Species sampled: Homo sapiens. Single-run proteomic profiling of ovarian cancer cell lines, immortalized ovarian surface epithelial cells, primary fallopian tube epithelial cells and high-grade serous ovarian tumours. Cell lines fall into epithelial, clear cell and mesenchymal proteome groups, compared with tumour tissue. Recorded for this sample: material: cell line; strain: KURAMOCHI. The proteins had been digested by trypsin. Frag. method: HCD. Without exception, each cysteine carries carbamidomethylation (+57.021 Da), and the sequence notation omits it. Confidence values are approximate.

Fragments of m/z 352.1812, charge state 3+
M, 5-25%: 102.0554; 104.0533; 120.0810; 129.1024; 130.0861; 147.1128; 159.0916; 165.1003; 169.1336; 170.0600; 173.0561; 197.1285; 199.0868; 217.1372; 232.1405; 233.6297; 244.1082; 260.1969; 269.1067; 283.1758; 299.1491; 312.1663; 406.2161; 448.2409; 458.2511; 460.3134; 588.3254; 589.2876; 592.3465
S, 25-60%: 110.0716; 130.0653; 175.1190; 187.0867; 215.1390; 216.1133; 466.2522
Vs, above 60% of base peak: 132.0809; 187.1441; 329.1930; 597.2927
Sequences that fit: {"GWTLMHPGR": "99%"}
Calculated monoisotopic mass: 1053.5178 Da
Precursor error: +3.7 ppm
Backbone bonds with an ion: 6 of 8
Source protein: Procollagen-lysine,2-oxoglutarate 5-dioxygenase 1 (PLOD1, Q02809)
Location: 695-703
Measured neutral mass: 1053.522 Da
Residues whose order the peaks leave open: G1-W2, T3-L4
Peak identities:
y1 175.1190
y2 232.1405
y3 329.1930
y3++ 165.1003
y4 466.2522
y4++ 233.6297
y5 597.2927
y5++ 299.1491
y7++ 406.2161
b2 244.1082
y3-NH3 312.1663
y4-H2O 448.2409
a2 216.1133
int(TL-CO) 187.1441
int(TL-H2O) 197.1285
int(TL) 215.1390
int(MH) 269.1067
immonium M 104.0533
immonium H 110.0716
immonium W 159.0916